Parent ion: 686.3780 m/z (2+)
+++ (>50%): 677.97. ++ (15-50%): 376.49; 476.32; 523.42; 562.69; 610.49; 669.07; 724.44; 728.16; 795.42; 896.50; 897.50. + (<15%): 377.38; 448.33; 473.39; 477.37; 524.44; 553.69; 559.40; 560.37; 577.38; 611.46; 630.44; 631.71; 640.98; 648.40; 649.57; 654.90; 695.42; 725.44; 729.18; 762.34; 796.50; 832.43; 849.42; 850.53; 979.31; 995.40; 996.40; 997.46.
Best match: FTQVTANSFK[TMT6plex] (confident)
Theoretical neutral mass: 1370.7397 Da | Cleavages seen: 7 of 9 | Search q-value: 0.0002 | Protein: Collagen alpha-1(XII) chain (Col12a1, Q60847) | Protein positions: 640-649 | Species: Mus musculus | Precursor neutral mass: 1370.741 Da
Annotated peaks: 376.49 [y1+], 523.42 [y2+], 610.49 [y3+], 724.44 [y4+], 795.42 [y5+], 896.50 [y6+], 562.69 [y8++], 476.32 [b4+], 577.38 [b5+], 648.40 [b6+], 762.34 [b7+], 849.42 [b8+], 996.40 [b9+], 559.40 [b5-H2O+], 560.37 [b5-NH3+], 630.44 [b6-H2O+], 832.43 [b8-NH3+], 448.33 [a4+], 524.44 [y2+ isotope], 611.46 [y3+ isotope], 725.44 [y4+ isotope], 796.50 [y5+ isotope], 897.50 [y6+ isotope], 997.46 [b9+ isotope]

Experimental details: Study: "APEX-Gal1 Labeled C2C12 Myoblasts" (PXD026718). Organism of origin: Mus musculus. The sample: strain: C2C12; material: myoblast cells; treatment: APEX-galectin-1 proximity labeling; extract: streptavidin enrichment of biotinylated proteins. The enzyme used for digestion was trypsin. The measurements used Orbitrap Fusion as the mass spectrometer and CID for fragmentation. Fragment tolerance: 0.5 m/z.